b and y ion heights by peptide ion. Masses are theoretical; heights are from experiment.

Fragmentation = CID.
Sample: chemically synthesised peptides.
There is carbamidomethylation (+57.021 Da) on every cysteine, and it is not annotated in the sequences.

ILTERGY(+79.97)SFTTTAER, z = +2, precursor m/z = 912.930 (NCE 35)
* 304.162 -> 3 y2
* 328.223 -> 6 b3
* 375.199 -> 18 y3
* 456.725 -> 6 y8++
* 457.266 -> 5 b4
* 476.246 -> 37 y4
* 500.729 -> 6 b8++
* 574.263 -> 1 b9++
* 577.294 -> 21 y5
* 578.240 -> 6 y9++
* 613.367 -> 27 b5
* 624.787 -> 6 b10++
* 670.388 -> 10 b6
* 678.342 -> 20 y6
* 684.801 -> 98 y11++
* 725.834 -> 6 b12++
* 749.322 -> 5 y12++
* 761.353 -> 9 b13++
* 799.846 -> 100 y13++
* 825.410 -> 35 y7
* 856.388 -> 54 y14++
* 1000.450 -> 12 b8
* 1147.518 -> 24 b9
* 1155.472 -> 12 y9
* 1212.493 -> 47 y10
* 1248.566 -> 16 b10
* 1349.614 -> 7 b11
* 1368.594 -> 8 y11
* 1450.661 -> 6 b12
* 1521.698 -> 7 b13
* 1650.741 -> 49 b14

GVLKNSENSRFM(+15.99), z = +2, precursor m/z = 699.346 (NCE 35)
* 270.181 -> 4 b3
* 313.122 -> 8 y2
* 398.276 -> 4 b4
* 469.223 -> 6 y3
* 512.319 -> 9 b5
* 543.289 -> 8 b10++
* 556.255 -> 27 y4
* 564.759 -> 55 y9++
* 599.351 -> 14 b6
* 616.823 -> 50 b11++
* 621.301 -> 56 y10++
* 670.298 -> 30 y5
* 728.394 -> 6 b7
* 799.340 -> 6 y6
* 842.437 -> 2 b8
* 886.372 -> 35 y7
* 929.469 -> 2 b9
* 1000.415 -> 100 y8
* 1085.570 -> 11 b10
* 1128.510 -> 16 y9
* 1241.594 -> 1 y10

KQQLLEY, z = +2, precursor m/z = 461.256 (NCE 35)
* 182.081 -> 68 y1
* 257.161 -> 1 b2
* 311.124 -> 14 y2
* 370.719 -> 52 b6++
* 424.208 -> 31 y3
* 498.303 -> 32 b4
* 611.388 -> 26 b5
* 665.350 -> 2 y5
* 740.430 -> 100 b6
* 793.409 -> 1 y6

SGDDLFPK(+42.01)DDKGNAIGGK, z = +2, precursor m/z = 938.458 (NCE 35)
* 374.240 -> 2 y4
* 375.115 -> 3 b4
* 445.277 -> 2 y5
* 488.199 -> 3 b5
* 572.801 -> 1 y11++
* 616.341 -> 6 y7
* 621.328 -> 19 y12++
* 635.267 -> 8 b6
* 694.862 -> 15 y13++
* 744.436 -> 10 y8
* 751.842 -> 11 b14++
* 808.918 -> 15 y15++
* 859.463 -> 13 y9
* 865.405 -> 1 b17++
* 866.431 -> 3 y16++
* 894.942 -> 1 y17++
* 902.425 -> 3 b8
* 974.490 -> 7 y10
* 1017.452 -> 5 b9
* 1132.479 -> 3 b10
* 1144.596 -> 3 y11
* 1241.648 -> 100 y12
* 1260.574 -> 1 b11
* 1317.596 -> 1 b12
* 1388.717 -> 8 y13
* 1431.639 -> 1 b13
* 1502.676 -> 2 b14
* 1615.760 -> 4 b15
* 1616.828 -> 2 y15

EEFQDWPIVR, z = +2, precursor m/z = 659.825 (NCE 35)
* 259.092 -> 3 b2
* 274.187 -> 5 y2
* 387.271 -> 3 y3
* 406.161 -> 2 b3
* 457.248 -> 4 y7++
* 484.324 -> 100 y4
* 530.782 -> 20 y8++
* 534.219 -> 3 b4
* 649.246 -> 7 b5
* 670.404 -> 28 y5
* 785.430 -> 26 y6
* 835.326 -> 17 b6
* 913.489 -> 9 y7
* 1045.463 -> 1 b8
* 1060.557 -> 8 y8
* 1144.531 -> 7 b9

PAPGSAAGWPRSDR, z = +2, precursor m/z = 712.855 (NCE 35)
* 323.171 -> 1 b4
* 377.178 -> 3 y3
* 410.203 -> 1 b5
* 481.241 -> 2 b6
* 508.257 -> 2 y9++
* 552.278 -> 4 b7
* 609.299 -> 4 b8
* 625.799 -> 2 b13++
* 628.810 -> 100 y12++
* 630.332 -> 11 y5
* 664.329 -> 14 y13++
* 795.378 -> 3 b9
* 816.411 -> 1 y6
* 873.433 -> 2 y7
* 944.470 -> 2 y8
* 1048.532 -> 3 b11
* 1250.591 -> 55 b13
* 1256.613 -> 1 y12

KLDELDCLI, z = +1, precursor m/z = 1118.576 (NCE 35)
* 357.213 -> 2 b3
* 486.256 -> 3 b4
* 599.340 -> 13 b5
* 633.328 -> 4 y5
* 714.367 -> 43 b6
* 762.370 -> 3 y6
* 874.398 -> 20 b7
* 987.482 -> 100 b8
* 990.481 -> 3 y8

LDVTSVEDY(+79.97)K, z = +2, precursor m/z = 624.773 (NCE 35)
* 229.118 -> 14 b2
* 328.187 -> 17 b3
* 367.144 -> 1 y5++
* 390.142 -> 45 y2
* 429.234 -> 22 b4
* 461.184 -> 1 y7++
* 505.169 -> 17 y3
* 510.718 -> 35 y8++
* 516.266 -> 11 b5
* 568.231 -> 3 y9++
* 615.335 -> 98 b6
* 634.212 -> 24 y4
* 733.280 -> 37 y5
* 744.377 -> 5 b7
* 820.312 -> 100 y6
* 859.404 -> 27 b8
* 921.360 -> 98 y7
* 1020.429 -> 47 y8
* 1102.434 -> 3 b9
* 1135.455 -> 9 y9

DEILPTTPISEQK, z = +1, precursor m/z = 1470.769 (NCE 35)
* 491.246 -> 5 y4
* 701.383 -> 52 y6
* 770.393 -> 2 b7
* 802.430 -> 12 y7
* 903.478 -> 3 y8
* 980.530 -> 2 b9
* 1000.531 -> 100 y9
* 1113.615 -> 28 y10
* 1196.604 -> 3 b11
* 1226.699 -> 15 y11
* 1324.663 -> 3 b12
* 1355.742 -> 40 y12

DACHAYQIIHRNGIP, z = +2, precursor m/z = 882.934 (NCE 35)
* 484.161 -> 2 b4
* 555.198 -> 2 b5
* 556.320 -> 2 y5
* 683.328 -> 5 b11++
* 693.379 -> 6 y6
* 709.886 -> 2 y12++
* 718.261 -> 2 b6
* 740.349 -> 3 b12++
* 768.860 -> 17 b13++
* 789.902 -> 2 y13++
* 806.463 -> 6 y7
* 825.402 -> 100 b14++
* 846.320 -> 6 b7
* 959.404 -> 2 b8
* 1047.606 -> 2 y9
* 1072.488 -> 6 b9
* 1209.547 -> 3 b10
* 1210.669 -> 2 y10